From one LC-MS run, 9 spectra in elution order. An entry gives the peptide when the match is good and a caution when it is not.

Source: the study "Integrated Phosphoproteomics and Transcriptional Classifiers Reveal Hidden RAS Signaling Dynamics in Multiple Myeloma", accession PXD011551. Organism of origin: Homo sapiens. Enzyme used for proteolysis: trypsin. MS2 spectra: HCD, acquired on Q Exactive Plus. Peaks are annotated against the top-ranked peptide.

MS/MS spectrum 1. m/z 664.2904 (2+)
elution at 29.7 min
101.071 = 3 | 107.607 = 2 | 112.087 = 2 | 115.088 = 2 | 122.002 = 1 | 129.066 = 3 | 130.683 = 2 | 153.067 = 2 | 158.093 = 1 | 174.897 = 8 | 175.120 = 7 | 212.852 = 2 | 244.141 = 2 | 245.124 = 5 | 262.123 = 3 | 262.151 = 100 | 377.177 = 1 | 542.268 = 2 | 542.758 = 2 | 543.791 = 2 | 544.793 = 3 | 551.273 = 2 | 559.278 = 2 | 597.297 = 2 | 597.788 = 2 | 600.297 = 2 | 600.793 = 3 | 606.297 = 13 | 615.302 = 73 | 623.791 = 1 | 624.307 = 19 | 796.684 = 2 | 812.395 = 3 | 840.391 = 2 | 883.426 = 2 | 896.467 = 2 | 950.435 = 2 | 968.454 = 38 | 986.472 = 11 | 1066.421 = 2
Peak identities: {"262.151": "y2", "615.302": "precursor-H3PO4 2+", "968.454": "b12-H3PO4", "175.120": "y1", "245.124": "y2-NH3", "101.071": "a2", "129.066": "b2", "1066.421": "b12", "112.087": "imm(R-NH3)", "551.273": "y12-H3PO4 2+", "244.141": "y2-H2O", "559.278": "y5-H3PO4", "377.177": "y3", "158.093": "y1-NH3"}
Putative IDs:
1) GASGGAGGRS(ph)LDSR [0.80]
2) GAS(ph)GGAGGRSLDSR [0.05]
These differ only in where the modification sits.

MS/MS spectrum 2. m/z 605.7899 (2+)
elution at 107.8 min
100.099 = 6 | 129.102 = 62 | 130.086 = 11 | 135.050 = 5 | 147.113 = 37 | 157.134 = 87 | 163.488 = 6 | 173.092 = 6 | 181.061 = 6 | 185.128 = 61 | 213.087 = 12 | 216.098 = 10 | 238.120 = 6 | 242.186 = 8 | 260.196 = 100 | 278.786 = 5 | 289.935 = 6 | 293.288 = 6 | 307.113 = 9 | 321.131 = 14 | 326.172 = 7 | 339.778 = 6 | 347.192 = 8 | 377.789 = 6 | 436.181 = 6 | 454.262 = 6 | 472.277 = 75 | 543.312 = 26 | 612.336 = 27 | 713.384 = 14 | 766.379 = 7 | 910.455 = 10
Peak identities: {"260.196": "y2", "157.134": "a2", "472.277": "y4", "129.102": "y1-H2O", "185.128": "b2", "147.113": "y1", "612.336": "y6-H3PO4", "543.312": "y5", "713.384": "y7-H3PO4", "213.087": "internal-PD", "130.086": "y1-NH3", "216.098": "internal-TN", "242.186": "y2-H2O", "326.172": "internal-PDL", "173.092": "internal-AT", "454.262": "y4-H2O"}
Putative IDs:
1) LATNTS(ph)APDLK [0.90]
2) LATNT(ph)SAPDLK [0.10]
These differ only in where the modification sits.
Modified residues: phosphorylation on S6
Calculated mass: 1209.5642 Da

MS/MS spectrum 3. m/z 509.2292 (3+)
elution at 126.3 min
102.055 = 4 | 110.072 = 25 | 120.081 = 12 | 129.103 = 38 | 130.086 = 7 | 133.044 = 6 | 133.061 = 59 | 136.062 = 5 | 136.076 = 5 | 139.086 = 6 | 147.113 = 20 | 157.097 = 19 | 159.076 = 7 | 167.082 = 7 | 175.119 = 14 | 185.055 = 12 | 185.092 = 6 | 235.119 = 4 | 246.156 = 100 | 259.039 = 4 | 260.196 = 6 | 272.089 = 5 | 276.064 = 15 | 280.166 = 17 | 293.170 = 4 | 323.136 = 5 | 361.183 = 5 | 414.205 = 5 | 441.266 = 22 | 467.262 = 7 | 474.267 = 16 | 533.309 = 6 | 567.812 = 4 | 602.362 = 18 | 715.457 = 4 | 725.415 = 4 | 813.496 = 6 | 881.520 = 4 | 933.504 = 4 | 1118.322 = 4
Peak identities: {"246.156": "y2", "441.266": "y8-H3PO4 2+", "602.362": "y5", "474.267": "y4", "276.064": "b2", "175.119": "y1", "133.044": "imm(C(cam))", "533.309": "y10-H3PO4 2+", "361.183": "y3", "293.170": "y5-NH3 2+", "881.520": "y8-H3PO4"}
Putative IDs:
1) DC(cam)SPSS(ph)PLKLDAR [0.98]
Modified residues: carbamidomethylation on C2 and phosphorylation on S6
Calculated mass: 1524.6644 Da

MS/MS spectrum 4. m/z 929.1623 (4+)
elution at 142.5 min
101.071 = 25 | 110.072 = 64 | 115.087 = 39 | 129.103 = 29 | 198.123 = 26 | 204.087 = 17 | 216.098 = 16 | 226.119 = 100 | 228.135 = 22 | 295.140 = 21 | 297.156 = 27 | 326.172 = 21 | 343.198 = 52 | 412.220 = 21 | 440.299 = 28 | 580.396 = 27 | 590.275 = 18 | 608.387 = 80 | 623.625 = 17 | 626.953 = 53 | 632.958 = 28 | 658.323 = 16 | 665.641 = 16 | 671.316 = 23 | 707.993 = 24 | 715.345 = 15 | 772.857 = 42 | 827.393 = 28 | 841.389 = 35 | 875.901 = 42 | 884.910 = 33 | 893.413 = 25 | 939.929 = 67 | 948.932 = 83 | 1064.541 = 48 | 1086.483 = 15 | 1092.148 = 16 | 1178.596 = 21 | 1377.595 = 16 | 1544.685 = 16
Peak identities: {"226.119": "internal-QP", "948.932": "b18 2+", "608.387": "b6", "939.929": "b18-H2O 2+", "110.072": "imm(H)", "343.198": "y3", "1064.541": "b10", "772.857": "b15 2+", "875.901": "b17-H2O 2+", "841.389": "b16 2+", "884.910": "b17 2+", "632.958": "b18 3+", "440.299": "b4", "580.396": "a6", "297.156": "internal-PQA", "198.123": "internal-QP-CO", "101.071": "imm(Q)", "707.993": "b20 3+", "228.135": "y2-H2O", "326.172": "y3-NH3", "412.220": "y4-H3PO4", "590.275": "b17 3+", "658.323": "b13 2+", "216.098": "internal-SQ", "715.345": "b14 2+"}
Putative IDs:
1) RLLGPAPEDDGGHNDHSQPQASQDQDSHTLS(ph)PQV [0.60]
2) RLLGPAPEDDGGHNDHSQPQASQDQDS(ph)HTLSPQV [0.10]
3) RLLGPAPEDDGGHNDHSQPQAS(ph)QDQDSHTLSPQV [0.10]
4) RLLGPAPEDDGGHNDHSQPQASQDQDSHT(ph)LSPQV [0.05]
These differ only in where the modification sits.

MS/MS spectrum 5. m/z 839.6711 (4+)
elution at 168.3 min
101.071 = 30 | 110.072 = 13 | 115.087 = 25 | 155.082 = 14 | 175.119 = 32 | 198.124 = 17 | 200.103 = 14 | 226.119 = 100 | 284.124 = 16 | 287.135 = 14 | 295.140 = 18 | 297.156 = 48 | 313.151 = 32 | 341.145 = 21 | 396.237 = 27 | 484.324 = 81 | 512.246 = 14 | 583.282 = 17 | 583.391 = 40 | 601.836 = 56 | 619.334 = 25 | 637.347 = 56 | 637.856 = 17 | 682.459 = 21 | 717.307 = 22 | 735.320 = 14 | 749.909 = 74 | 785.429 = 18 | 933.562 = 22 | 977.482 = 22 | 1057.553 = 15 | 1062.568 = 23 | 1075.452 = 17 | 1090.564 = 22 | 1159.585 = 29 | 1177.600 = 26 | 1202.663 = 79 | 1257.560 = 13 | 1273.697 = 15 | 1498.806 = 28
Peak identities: {"226.119": "internal-PQ", "484.324": "y4", "1202.663": "y11", "749.909": "y14 2+", "601.836": "y11 2+", "637.347": "y12 2+", "297.156": "internal-QAP", "583.391": "y5", "313.151": "internal-SPQ", "175.119": "y1", "101.071": "imm(Q)", "1498.806": "y14", "396.237": "b4-H3PO4", "1177.600": "b13-H3PO4", "619.334": "y18 3+", "717.307": "b7-H2O", "1090.564": "b12-H3PO4", "977.482": "b11-H3PO4", "933.562": "y8", "341.145": "internal-PGEG", "682.459": "y6", "295.140": "internal-SPQ-H2O", "785.429": "y15 2+", "583.282": "internal-PQSAQA", "1075.452": "b11", "198.124": "internal-PQ-CO", "284.124": "internal-PGE", "1273.697": "y12", "200.103": "internal-AQ", "735.320": "b7", "287.135": "internal-QSA", "512.246": "internal-PQSAQ", "155.082": "internal-GP", "1257.560": "b13-H2O", "110.072": "imm(H)"}
Putative IDs:
1) RVAS(ph)GPSPGEGISPQSAQAPQAPGDNHVVPVLR [0.65]
2) RVASGPS(ph)PGEGISPQSAQAPQAPGDNHVVPVLR [0.25]
These differ only in where the modification sits.

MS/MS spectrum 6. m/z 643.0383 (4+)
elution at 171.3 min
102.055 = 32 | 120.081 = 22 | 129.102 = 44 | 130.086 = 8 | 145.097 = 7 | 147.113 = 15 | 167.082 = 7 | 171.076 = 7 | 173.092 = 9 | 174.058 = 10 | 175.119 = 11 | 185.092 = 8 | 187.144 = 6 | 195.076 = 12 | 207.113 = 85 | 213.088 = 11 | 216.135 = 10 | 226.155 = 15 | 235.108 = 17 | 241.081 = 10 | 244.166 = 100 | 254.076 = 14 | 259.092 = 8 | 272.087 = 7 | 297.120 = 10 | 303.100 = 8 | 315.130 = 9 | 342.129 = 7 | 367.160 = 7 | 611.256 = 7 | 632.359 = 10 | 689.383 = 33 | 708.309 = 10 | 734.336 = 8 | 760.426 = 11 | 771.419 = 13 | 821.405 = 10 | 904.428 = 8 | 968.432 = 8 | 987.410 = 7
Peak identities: {"244.166": "y2", "207.113": "a2", "129.102": "y1-H2O", "689.383": "y7", "102.055": "imm(E)", "120.081": "imm(F)", "235.108": "b2", "226.155": "y2-H2O", "147.113": "y1", "760.426": "y8", "821.405": "b7", "216.135": "internal-SK", "241.081": "internal-EE-H2O", "632.359": "y6", "173.092": "internal-TA", "130.086": "y1-NH3", "968.432": "b8", "259.092": "internal-EE", "145.097": "internal-TA-CO", "987.410": "y18-NH3 2+"}
Putative IDs:
1) SFSKEELM(ox)SS(ph)DLEETAGSTSIPK [0.35]
2) SFSKEELM(ox)S(ph)SDLEETAGSTSIPK [0.35]
3) SFSKEELM(ox)SSDLEET(ph)AGSTSIPK [0.20]
These differ only in where the modification sits.

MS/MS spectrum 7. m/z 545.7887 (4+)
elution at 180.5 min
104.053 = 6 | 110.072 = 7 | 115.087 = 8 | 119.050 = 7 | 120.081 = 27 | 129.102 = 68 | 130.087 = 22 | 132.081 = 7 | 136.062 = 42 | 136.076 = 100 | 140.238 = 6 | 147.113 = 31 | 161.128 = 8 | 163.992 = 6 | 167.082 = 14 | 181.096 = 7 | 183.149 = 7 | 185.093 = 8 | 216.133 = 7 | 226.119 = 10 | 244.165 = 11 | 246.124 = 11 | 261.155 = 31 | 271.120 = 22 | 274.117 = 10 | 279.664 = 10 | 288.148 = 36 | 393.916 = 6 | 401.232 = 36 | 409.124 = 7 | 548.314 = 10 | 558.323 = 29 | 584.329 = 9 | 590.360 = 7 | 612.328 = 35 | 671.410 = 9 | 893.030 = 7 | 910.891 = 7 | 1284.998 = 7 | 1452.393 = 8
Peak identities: {"136.076": "imm(Y)", "129.102": "y1-H2O", "136.062": "b2-NH3 2+", "401.232": "b3", "288.148": "b2", "612.328": "b5", "261.155": "y2", "147.113": "y1", "558.323": "y5", "271.120": "b2-NH3", "130.087": "y1-NH3", "167.082": "internal-PS-H2O", "279.664": "y5 2+", "671.410": "y6", "584.329": "a5", "185.093": "internal-PS", "590.360": "y11-H3PO4 2+", "104.053": "imm(M)"}
Putative IDs:
1) MRIPNYQLS(ph)PTKLPSINK [0.85]
2) MRIPNYQLSPT(ph)KLPSINK [0.05]
These differ only in where the modification sits.
Modified residues: phosphorylation on S9
Calculated mass: 2179.1225 Da

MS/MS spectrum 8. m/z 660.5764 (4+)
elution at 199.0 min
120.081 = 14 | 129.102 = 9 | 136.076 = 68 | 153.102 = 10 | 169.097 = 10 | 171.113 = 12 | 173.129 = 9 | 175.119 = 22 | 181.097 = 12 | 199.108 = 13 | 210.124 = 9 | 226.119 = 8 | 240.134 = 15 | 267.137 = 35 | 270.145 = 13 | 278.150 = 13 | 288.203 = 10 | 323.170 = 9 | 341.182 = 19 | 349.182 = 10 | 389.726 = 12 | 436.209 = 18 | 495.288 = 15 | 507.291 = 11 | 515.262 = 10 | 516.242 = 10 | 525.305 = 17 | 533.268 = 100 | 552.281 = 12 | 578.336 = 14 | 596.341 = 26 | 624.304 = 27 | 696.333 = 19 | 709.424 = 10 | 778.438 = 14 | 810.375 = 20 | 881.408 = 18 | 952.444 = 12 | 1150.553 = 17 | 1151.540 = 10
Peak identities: {"533.268": "y5", "136.076": "imm(Y)", "267.137": "y5 2+", "624.304": "y12 2+", "596.341": "b7", "175.119": "y1", "810.375": "y7", "696.333": "y6", "341.182": "b4", "881.408": "y8", "436.209": "y4", "525.305": "b6", "1150.553": "y11", "240.134": "internal-PAA", "778.438": "b9-H3PO4", "578.336": "b7-H2O", "270.145": "b3", "199.108": "b2", "181.097": "b2-H2O", "952.444": "y9", "171.113": "a2", "552.281": "internal-PPTAAN", "507.291": "b6-H2O", "516.242": "y5-NH3", "169.097": "internal-PA", "709.424": "b8", "349.182": "y3", "515.262": "y5-H2O", "323.170": "b4-H2O"}
Putative IDs:
1) TPAALAALS(ph)LTGSGTPPTAANYPSSSR [0.65]
2) TPAALAALSLTGSGT(ph)PPTAANYPSSSR [0.15]
3) TPAALAALSLTGS(ph)GTPPTAANYPSSSR [0.10]
4) TPAALAALSLT(ph)GSGTPPTAANYPSSSR [0.10]
These differ only in where the modification sits.

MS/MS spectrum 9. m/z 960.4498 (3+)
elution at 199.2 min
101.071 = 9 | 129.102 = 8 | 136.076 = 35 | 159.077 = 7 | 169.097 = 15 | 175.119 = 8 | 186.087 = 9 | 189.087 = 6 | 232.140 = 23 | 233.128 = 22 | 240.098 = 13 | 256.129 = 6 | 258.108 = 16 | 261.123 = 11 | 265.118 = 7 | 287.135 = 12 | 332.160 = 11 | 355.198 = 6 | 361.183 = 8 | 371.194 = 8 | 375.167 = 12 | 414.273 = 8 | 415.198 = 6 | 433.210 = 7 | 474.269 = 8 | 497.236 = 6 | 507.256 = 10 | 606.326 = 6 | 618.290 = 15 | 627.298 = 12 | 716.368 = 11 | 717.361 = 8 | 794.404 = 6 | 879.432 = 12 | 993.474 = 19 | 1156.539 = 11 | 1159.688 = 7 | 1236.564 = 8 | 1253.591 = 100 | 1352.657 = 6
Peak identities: {"1253.591": "y10", "136.076": "imm(Y)", "232.140": "y2", "233.128": "internal-PY-CO", "993.474": "y8", "258.108": "b3-H2O", "169.097": "internal-PA", "618.290": "y10-H2O 2+", "287.135": "internal-TGQ", "879.432": "y7", "627.298": "y10 2+", "375.167": "internal-PYN", "716.368": "y6", "332.160": "internal-PAY", "1156.539": "y9", "261.123": "internal-PY", "186.087": "internal-GQ", "101.071": "imm(Q)", "175.119": "y1", "1236.564": "y10-NH3", "371.194": "b4-H2O", "474.269": "y4", "361.183": "y3", "265.118": "internal-YT", "159.077": "internal-TG", "433.210": "internal-PAYT", "1352.657": "y11", "497.236": "y8 2+", "355.198": "internal-ISGP", "189.087": "b2"}
Putative IDs:
1) TSSISGPLS(ph)PAYTGQVPYNYNQLEGR [0.45]
2) TSSISGPLSPAY(ph)TGQVPYNYNQLEGR [0.15]
3) TSS(ph)ISGPLSPAYTGQVPYNYNQLEGR [0.10]
4) TSSISGPLSPAYT(ph)GQVPYNYNQLEGR [0.05]
5) something else [0.25]
These differ only in where the modification sits.